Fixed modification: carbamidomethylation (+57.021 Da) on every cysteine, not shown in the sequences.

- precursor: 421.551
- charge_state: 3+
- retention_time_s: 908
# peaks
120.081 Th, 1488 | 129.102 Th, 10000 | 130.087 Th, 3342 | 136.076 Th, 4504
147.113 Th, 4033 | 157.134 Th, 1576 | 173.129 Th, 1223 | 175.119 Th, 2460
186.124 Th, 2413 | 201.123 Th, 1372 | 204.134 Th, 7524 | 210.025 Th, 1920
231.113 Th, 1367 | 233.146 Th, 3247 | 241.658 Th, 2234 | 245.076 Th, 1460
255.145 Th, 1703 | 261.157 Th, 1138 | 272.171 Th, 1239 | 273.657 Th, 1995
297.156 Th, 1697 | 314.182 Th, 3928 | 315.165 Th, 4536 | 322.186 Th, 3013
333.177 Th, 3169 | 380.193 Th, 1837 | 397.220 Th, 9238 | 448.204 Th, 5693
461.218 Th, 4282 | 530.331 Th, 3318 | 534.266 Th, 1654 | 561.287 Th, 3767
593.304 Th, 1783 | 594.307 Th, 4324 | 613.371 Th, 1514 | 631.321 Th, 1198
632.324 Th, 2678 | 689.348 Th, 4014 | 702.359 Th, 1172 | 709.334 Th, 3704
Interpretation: KGQM[Oxidation]IGAIDEGK
Confidence: 0.99
Not ruled out: none
PTMs: oxidation on M4 | Formula: C52H91N15O19S | Matched intensity: 62% | Bond coverage: 10 of 11 | Residues whose order the peaks leave open: K1-G2
Fragment assignments:
m/z 147.113: y1+
m/z 204.134: y2+
m/z 333.177: y3+
m/z 448.204: y4+
m/z 561.287: y5+
m/z 632.324: y6+
m/z 689.348: y7+
m/z 186.124: b2+
m/z 314.182: b3+
m/z 461.218: b4+
m/z 231.113: b4++
m/z 631.321: b6+
m/z 702.359: b7+
m/z 129.102: y1-H2O+
m/z 130.087: y1-NH3+
m/z 315.165: y3-H2O+
m/z 297.156: b3-NH3+
m/z 397.220: b4-CH4SO+
m/z 245.076: DE internal

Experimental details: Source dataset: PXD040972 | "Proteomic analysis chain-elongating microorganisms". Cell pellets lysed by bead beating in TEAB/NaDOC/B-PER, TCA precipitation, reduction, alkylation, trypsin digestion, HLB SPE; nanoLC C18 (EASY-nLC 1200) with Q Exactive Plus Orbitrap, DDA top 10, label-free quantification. The sample was digested using trypsin. The fragments were produced by HCD.